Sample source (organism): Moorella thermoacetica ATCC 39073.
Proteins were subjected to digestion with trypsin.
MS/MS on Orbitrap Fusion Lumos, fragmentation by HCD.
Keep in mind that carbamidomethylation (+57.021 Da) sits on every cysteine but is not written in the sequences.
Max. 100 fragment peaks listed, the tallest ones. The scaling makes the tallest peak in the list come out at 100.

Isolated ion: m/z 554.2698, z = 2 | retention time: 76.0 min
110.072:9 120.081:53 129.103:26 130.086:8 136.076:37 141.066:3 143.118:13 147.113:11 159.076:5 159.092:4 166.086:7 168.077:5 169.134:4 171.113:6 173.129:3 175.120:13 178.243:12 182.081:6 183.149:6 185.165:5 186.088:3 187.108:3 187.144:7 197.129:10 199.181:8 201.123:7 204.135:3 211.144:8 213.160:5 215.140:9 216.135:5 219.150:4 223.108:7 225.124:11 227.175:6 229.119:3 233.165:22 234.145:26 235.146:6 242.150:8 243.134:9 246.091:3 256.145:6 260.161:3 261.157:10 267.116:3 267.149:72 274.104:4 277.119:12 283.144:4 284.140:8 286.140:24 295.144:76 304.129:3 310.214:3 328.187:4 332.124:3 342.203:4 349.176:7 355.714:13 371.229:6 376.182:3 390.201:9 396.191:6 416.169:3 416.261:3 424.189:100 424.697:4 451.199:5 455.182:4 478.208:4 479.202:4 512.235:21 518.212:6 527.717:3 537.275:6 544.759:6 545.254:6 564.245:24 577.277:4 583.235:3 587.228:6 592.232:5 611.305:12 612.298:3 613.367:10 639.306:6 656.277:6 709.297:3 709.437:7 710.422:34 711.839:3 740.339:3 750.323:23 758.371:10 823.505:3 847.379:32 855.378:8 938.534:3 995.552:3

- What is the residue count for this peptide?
  The peptide has 10 residues.

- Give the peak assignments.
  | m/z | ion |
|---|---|
| 147.11 | y1 +K |
| 204.14 | y2 +G |
| 376.18 | y4 +DG |
| 564.25 | y6 +GM |
| 750.32 | y7 +W |
| 424.19 | y8(2+) +P |
| 261.16 | b2 +FL |
| 847.38 | b7 |
| 129.10 | y1-H2O |
| 130.09 | y1-NH3 |
| 187.11 | y2-NH3 |
| 233.17 | a2 |
| 545.25 | precursor-H2O(2+) |
| 587.23 | int PWGMD |
| 120.08 | imm. F |
| 159.09 | imm. W |

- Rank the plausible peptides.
  FLPWGMDGGK (0.99)